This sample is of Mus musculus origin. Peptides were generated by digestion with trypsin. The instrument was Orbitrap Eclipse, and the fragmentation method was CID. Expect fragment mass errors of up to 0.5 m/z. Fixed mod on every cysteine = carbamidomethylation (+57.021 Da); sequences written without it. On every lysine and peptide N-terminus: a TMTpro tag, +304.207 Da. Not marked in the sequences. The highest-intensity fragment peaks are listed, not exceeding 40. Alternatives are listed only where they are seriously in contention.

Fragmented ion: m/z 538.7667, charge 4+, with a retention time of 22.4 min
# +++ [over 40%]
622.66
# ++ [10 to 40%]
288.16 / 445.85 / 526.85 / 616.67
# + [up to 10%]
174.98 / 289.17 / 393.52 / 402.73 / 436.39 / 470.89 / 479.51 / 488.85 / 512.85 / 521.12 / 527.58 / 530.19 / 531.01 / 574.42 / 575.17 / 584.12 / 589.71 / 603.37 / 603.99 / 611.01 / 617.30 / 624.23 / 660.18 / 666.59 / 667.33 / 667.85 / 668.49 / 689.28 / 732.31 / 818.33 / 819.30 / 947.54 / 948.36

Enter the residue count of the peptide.
Number of residues: 15.

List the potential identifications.
#1 RHEVNQHEEDGNDLR [very high]

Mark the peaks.
288.16 [y2], 574.42 [y5], 689.28 [y6], 947.54 [y8], 603.37 [b7++], 445.85 [b8+++], 488.85 [b9+++], 526.85 [b10+++], 622.66 [b13+++], 616.67 [b13-H2O+++ or b13-NH3+++], 948.36 [y8 13C]